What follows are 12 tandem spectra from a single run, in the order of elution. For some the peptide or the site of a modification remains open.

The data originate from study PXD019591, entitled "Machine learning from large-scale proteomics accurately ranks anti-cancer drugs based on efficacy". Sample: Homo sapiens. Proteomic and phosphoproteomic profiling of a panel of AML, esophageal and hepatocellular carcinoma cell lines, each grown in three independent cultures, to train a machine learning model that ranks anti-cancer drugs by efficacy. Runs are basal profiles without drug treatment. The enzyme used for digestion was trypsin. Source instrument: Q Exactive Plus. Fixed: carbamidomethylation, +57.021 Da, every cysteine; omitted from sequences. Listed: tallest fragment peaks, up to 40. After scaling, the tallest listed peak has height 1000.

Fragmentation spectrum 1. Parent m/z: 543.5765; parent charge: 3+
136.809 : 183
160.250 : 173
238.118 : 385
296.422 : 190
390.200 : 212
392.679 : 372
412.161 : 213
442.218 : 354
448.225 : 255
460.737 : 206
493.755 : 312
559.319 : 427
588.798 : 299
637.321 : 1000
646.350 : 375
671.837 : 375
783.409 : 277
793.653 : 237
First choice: STS(ph)PAGQHHSPISSR
Certainty: good
Mods: phosphorylation on S3
Chemical formula: C63H102N23O26P
Mass error: -1.7 ppm
Share of listed intensity explained: 51%
Protein match: Zinc finger CCCH domain-containing protein 13 (ZC3H13, Q5T200)
Fragment ions: y8^2 = 460.737 | y5 = 559.319 | y11^2 = 588.798 | y12^2 = 637.321 | y6 = 646.350 | y13-H3PO4^2 = 671.837 | y7 = 783.409

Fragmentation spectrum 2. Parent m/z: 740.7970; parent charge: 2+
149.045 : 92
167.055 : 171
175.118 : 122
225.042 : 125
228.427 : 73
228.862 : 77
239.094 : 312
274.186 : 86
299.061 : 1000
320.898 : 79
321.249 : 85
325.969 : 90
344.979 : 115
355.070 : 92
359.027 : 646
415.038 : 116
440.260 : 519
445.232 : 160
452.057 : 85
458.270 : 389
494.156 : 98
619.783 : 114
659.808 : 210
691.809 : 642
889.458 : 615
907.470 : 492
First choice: SGSM(ox)DPS(ph)GAHPSVR
Certainty: tentative
Other possibilities: SGSM(ox)DPSGAHPS(ph)VR, speculative
Protein match: KH domain-containing, RNA-binding, signal transduction-associated protein 1 (KHDRBS1, Q07666)
Fragment ions (first sequence): y1 = 175.118 | y2 = 274.186 | y4-H2O = 440.260 | y9-H3PO4^2 = 445.232 | y4 = 458.270 | b5 = 494.156 | y12-H3PO4^2 = 619.783 | prec-H3PO4^2 = 691.809 | y9-H3PO4 = 889.458

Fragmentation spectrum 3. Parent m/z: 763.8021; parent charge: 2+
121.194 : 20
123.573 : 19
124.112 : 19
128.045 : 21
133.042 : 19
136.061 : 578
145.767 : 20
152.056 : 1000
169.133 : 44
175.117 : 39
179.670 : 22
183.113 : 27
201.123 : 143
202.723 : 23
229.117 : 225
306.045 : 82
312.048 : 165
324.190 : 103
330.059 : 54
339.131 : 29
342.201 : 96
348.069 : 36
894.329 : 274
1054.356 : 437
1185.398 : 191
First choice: EVLMCGNNNCCR
Certainty: good
Mods: only the fixed ones
Chemical formula: C56H95N21O21S4
Mass error: +0.1 ppm
Share of listed intensity explained: 41%
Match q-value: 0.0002
Protein match: DNA (cytosine-5)-methyltransferase 3A (DNMT3A, Q9Y6K1)
Fragment ions: immonium C(cam) = 133.042 | y1 = 175.117 | a2 = 201.123 | b2 = 229.117 | b3-H2O = 324.190 | b3 = 342.201 | y7 = 894.329 | y8 = 1054.356 | y9 = 1185.398

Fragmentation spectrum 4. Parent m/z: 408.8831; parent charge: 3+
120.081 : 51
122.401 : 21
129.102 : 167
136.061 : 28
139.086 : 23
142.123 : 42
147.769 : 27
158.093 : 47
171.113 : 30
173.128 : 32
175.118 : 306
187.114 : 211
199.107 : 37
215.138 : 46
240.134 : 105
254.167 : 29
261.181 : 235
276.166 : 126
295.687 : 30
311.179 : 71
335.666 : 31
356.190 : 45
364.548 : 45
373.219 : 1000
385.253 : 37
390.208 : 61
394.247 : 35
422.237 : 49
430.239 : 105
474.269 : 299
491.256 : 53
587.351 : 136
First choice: QKS(ph)LTLTPTR
Certainty: tentative
Other possibilities: QKSLT(ph)LTPTR, speculative
Protein match: Girdin (CCDC88A, Q3V6T2)
Fragment ions (first sequence): b2-H2O^2 = 120.081 | y1-NH3 = 158.093 | int(TP-CO) = 171.113 | y1 = 175.118 | y3^2 = 187.114 | int(TP) = 199.107 | int(LT) = 215.138 | b2-NH3 = 240.134 | y2 = 276.166 | y3-NH3 = 356.190 | y3 = 373.219 | y4 = 474.269 | y5 = 587.351

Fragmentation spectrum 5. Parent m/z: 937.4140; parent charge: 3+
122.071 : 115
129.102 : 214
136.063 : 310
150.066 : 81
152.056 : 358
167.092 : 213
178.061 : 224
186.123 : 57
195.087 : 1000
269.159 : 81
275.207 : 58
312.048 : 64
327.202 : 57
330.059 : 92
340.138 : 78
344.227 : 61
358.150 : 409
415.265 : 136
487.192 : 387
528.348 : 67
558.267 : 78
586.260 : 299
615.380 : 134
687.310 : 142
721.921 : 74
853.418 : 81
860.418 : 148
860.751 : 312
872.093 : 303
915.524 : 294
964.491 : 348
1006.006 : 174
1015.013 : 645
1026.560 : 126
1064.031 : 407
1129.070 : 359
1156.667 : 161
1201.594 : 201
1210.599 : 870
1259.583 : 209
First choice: GHYEVTGS(ph)DDETGKLQGSGVSLAS(ph)KK
Certainty: fair
Other possibilities: GHYEVTGSDDET(ph)GKLQGSGVSLAS(ph)KK, speculative
Protein match: Neuroblast differentiation-associated protein AHNAK (AHNAK, Q09666)
Fragment ions (first sequence): y1-H2O = 129.102 | a2 = 167.092 | b2 = 195.087 | y2 = 275.207 | b3-H2O = 340.138 | y3-H3PO4 = 344.227 | b3 = 358.150 | y4-H3PO4 = 415.265 | b4 = 487.192 | y5-H3PO4 = 528.348 | a5 = 558.267 | b5 = 586.260 | y6-H3PO4 = 615.380 | b6 = 687.310 | y15-H3PO4^2 = 721.921 | y10-H3PO4 = 915.524 | y12-H3PO4 = 1156.667 | y24-H3PO4^2 = 1259.583

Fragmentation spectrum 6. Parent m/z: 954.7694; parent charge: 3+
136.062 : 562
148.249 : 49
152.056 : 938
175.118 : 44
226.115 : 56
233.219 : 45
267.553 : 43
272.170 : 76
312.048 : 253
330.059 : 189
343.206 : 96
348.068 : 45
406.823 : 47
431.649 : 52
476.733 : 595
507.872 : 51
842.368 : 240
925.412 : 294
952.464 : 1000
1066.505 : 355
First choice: TGSGGPGNHPHGPDASAEGLNPY(ph)GLVAPR
Certainty: tentative
Fragment ions: y1 = 175.118 | y2 = 272.170 | y3 = 343.206 | y8^2 = 476.733 | y8 = 952.464 | y9 = 1066.505

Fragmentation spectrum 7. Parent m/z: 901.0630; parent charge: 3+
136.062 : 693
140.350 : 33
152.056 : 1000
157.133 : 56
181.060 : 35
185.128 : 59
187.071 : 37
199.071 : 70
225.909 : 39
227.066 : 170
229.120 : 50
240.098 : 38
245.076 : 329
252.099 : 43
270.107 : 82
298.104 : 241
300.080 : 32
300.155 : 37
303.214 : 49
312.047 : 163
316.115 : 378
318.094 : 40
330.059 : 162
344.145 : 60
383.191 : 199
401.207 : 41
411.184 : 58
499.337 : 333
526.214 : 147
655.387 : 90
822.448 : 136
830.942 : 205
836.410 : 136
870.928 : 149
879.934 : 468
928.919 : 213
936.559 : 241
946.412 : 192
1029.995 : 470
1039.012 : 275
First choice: EDALDDSVSSSSVHAS(ph)PLASS(ph)PVRK
Certainty: tentative
Other possibilities: EDALDDSVSS(ph)SSVHASPLASS(ph)PVRK, speculative; EDALDDSVSSSS(ph)VHASPLASS(ph)PVRK, speculative; EDALDDSVSSS(ph)SVHASPLASS(ph)PVRK, speculative
Fragment ions (first sequence): b2-H2O = 227.066 | b2 = 245.076 | b3-H2O = 298.104 | int(DAL) = 300.155 | y2 = 303.214 | b3 = 316.115 | int(DDS) = 318.094 | int(LDD) = 344.145 | b4-H2O = 411.184 | y4 = 499.337 | b5-H2O = 526.214 | y6-H3PO4 = 655.387 | y16-H3PO4^2 = 836.410 | y17-H3PO4^2 = 879.934 | y17^2 = 928.919 | y9-H3PO4 = 936.559

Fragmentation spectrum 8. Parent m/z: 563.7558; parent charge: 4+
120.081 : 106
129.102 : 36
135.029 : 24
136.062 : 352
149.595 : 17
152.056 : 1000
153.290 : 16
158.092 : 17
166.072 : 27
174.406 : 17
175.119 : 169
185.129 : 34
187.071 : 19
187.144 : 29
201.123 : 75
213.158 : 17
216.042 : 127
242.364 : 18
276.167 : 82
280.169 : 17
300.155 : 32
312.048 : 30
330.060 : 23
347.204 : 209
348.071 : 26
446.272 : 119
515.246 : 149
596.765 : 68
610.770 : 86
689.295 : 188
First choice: IADPEHDHTGFLTEY(ph)VATR
Certainty: fair
Other possibilities: IADPEHDHTGFLT(ph)EYVATR, speculative
Protein match: Mitogen-activated protein kinase 3 (MAPK3, P27361)
Fragment ions (first sequence): immonium F = 120.081 | y1-NH3 = 158.092 | y1 = 175.119 | b2 = 185.129 | immonium Y(ph) = 216.042 | y2 = 276.167 | b3 = 300.155 | y3 = 347.204 | y4 = 446.272 | b11^2 = 610.770 | y5 = 689.295

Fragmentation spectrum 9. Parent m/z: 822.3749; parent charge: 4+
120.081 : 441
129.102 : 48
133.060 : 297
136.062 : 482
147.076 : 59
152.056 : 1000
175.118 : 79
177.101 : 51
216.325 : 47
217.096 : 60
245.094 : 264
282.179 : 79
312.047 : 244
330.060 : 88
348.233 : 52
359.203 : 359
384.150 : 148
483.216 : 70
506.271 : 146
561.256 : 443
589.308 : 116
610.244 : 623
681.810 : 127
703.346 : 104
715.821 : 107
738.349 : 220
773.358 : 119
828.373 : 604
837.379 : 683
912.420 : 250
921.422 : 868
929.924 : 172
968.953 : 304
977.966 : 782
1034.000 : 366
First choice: ENDEDDVHQRPLPQPALLPM(ox)SSNT(ph)FPSR
Certainty: fair
Other possibilities: ENDEDDVHQRPLPQPALLPM(ox)S(ph)SNTFPSR, speculative; ENDEDDVHQRPLPQPALLPM(ox)SS(ph)NTFPSR, speculative
Protein match: Lymphocyte cytosolic protein 2 (LCP2, Q13094)
Fragment ions (first sequence): immonium F = 120.081 | y1 = 175.118 | int(PM(ox)) = 245.094 | int(PAL) = 282.179 | y3 = 359.203 | y4 = 506.271 | y10-H3PO4^2 = 561.256 | y5-H3PO4 = 589.308 | y10^2 = 610.244 | y6-H3PO4 = 703.346 | b12-H2O^2 = 715.821 | b14-H2O^2 = 828.373 | b14^2 = 837.379 | b16-H2O^2 = 912.420 | b16^2 = 921.422 | b17-H2O^2 = 968.953 | b17^2 = 977.966

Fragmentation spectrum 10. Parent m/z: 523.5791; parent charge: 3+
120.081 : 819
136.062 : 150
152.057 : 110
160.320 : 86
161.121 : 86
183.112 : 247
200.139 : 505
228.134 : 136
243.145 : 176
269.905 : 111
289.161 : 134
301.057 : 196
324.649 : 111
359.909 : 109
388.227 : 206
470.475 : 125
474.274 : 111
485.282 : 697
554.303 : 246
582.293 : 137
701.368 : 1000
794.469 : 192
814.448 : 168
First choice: NLNNSNLFS(ph)PVNR
Certainty: firm
Mods: phosphorylation on S9
Chemical formula: C63H102N21O24P
Mass error: +0.7 ppm
Share of listed intensity explained: 70%
Protein match: Nuclear pore complex protein Nup98-Nup96 (NUP98, P52948)
Fragment ions: immonium F = 120.081 | a2 = 200.139 | b2 = 228.134 | y4^2 = 243.145 | y2 = 289.161 | y3 = 388.227 | y4 = 485.282 | y5-H3PO4 = 554.303 | y6-H3PO4 = 701.368 | y7-H3PO4 = 814.448

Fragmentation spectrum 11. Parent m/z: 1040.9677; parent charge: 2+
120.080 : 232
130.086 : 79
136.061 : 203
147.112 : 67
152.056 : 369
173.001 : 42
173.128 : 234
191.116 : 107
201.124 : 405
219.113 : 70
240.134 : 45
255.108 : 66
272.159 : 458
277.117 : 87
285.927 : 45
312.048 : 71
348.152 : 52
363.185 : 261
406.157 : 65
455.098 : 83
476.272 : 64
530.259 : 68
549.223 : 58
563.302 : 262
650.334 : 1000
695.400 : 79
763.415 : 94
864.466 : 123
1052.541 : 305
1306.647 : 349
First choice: SLAFEEGS(ph)QSTTISSLSEK
Certainty: good
Mods: phosphorylation on S8
Chemical formula: C84H138N21O38P
Mass error: -2.0 ppm
Share of listed intensity explained: 81%
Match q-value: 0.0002
Protein match: Serine-protein kinase ATM (ATM, Q13315)
Fragment ions: immonium F = 120.080 | y1-NH3 = 130.086 | y1 = 147.112 | a2 = 173.128 | int(AF-CO) = 191.116 | b2 = 201.124 | int(AF) = 219.113 | b3 = 272.159 | int(FE) = 277.117 | int(AFE) = 348.152 | y3 = 363.185 | int(FEE) = 406.157 | y4 = 476.272 | b5-H2O = 530.259 | y5 = 563.302 | y6 = 650.334 | y7 = 763.415 | y8 = 864.466 | y10 = 1052.541 | y13-H3PO4 = 1306.647

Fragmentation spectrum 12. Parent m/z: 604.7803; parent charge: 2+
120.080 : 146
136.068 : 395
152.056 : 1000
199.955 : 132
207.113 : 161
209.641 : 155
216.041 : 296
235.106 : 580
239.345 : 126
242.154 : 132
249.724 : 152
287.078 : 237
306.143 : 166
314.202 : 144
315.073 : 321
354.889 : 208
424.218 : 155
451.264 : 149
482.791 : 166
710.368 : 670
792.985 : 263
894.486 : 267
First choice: AY(ph)ALCVLYR
Certainty: good
Mods: phosphorylation on Y2
Chemical formula: C52H82N13O16PS
Mass error: -0.0 ppm
Share of listed intensity explained: 32%
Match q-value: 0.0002
Protein match: Phosphatidylinositol 3,4,5-trisphosphate 5-phosphatase 1 (INPP5D, Q92835)
Fragment ions: immonium Y(ph) = 216.041 | a2 = 287.078 | b2 = 315.073 | y3 = 451.264 | y5 = 710.368 | y7 = 894.486